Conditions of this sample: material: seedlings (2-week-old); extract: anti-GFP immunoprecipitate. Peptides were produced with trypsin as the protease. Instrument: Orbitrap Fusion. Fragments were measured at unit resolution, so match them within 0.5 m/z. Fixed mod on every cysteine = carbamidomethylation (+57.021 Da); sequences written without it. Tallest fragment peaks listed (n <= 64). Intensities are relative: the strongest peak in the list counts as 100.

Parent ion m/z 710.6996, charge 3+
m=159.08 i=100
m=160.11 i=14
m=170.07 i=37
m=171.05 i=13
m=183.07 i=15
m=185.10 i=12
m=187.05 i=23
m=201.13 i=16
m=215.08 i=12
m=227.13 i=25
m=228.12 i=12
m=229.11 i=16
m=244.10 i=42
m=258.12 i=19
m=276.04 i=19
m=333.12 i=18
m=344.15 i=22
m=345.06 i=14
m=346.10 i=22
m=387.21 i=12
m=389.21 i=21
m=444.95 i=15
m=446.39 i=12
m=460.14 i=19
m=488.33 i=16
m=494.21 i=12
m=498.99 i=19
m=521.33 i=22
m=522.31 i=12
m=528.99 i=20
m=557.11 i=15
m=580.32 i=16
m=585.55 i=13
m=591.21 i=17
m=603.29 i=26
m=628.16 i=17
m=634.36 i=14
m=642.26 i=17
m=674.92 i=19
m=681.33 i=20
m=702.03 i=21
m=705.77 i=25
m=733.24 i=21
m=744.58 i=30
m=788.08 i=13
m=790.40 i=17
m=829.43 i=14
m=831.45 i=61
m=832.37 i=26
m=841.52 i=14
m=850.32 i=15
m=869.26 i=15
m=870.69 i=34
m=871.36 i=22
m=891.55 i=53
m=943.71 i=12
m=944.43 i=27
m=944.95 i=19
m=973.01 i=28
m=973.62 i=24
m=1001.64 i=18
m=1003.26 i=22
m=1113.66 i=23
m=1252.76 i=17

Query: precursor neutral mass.
The calculation (m/z − 1.00728) × 3 returns 2129.077 Da.

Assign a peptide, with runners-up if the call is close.
WGFFQVINHGIPMDVLEK
Conf.: firm
Other contenders: none found

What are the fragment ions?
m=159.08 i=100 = imm(W)
m=160.11 i=14 = n/a
m=170.07 i=37 = n/a
m=171.05 i=13 = n/a
m=183.07 i=15 = n/a
m=185.10 i=12 = n/a
m=187.05 i=23 = n/a
m=201.13 i=16 = n/a
m=215.08 i=12 = n/a
m=227.13 i=25 = n/a
m=228.12 i=12 = n/a
m=229.11 i=16 = n/a
m=244.10 i=42 = b2
m=258.12 i=19 = y2-H2O
m=276.04 i=19 = y2
m=333.12 i=18 = n/a
m=344.15 i=22 = n/a
m=345.06 i=14 = n/a
m=346.10 i=22 = n/a
m=387.21 i=12 = n/a
m=389.21 i=21 = y3
m=444.95 i=15 = n/a
m=446.39 i=12 = n/a
m=460.14 i=19 = n/a
m=488.33 i=16 = y4
m=494.21 i=12 = n/a
m=498.99 i=19 = n/a
m=521.33 i=22 = n/a
m=522.31 i=12 = n/a
m=528.99 i=20 = n/a
m=557.11 i=15 = n/a
m=580.32 i=16 = n/a
m=585.55 i=13 = n/a
m=591.21 i=17 = n/a
m=603.29 i=26 = y5
m=628.16 i=17 = n/a
m=634.36 i=14 = n/a
m=642.26 i=17 = n/a
m=674.92 i=19 = n/a
m=681.33 i=20 = n/a
m=702.03 i=21 = n/a
m=705.77 i=25 = n/a
m=733.24 i=21 = n/a
m=744.58 i=30 = n/a
m=788.08 i=13 = y14-H2O++
m=790.40 i=17 = n/a
m=829.43 i=14 = n/a
m=831.45 i=61 = y7
m=832.37 i=26 = y7 M+1
m=841.52 i=14 = n/a
m=850.32 i=15 = n/a
m=869.26 i=15 = n/a
m=870.69 i=34 = y15++
m=871.36 i=22 = b15++
m=891.55 i=53 = n/a
m=943.71 i=12 = n/a
m=944.43 i=27 = y8 or y16++
m=944.95 i=19 = n/a
m=973.01 i=28 = n/a
m=973.62 i=24 = n/a
m=1001.64 i=18 = y9
m=1003.26 i=22 = n/a
m=1113.66 i=23 = n/a
m=1252.76 i=17 = n/a

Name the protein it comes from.
1-aminocyclopropane-1-carboxylate oxidase homolog 1 (At1g06620, Q84MB3), residues 91 to 108; the same sequence is also encoded elsewhere (other genes: 2).

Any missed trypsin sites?
None were missed.

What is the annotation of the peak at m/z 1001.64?
The peak at m/z 1001.64 belongs to y9, i.e. the last 9 residues (GIPMDVLEK), charge 1+.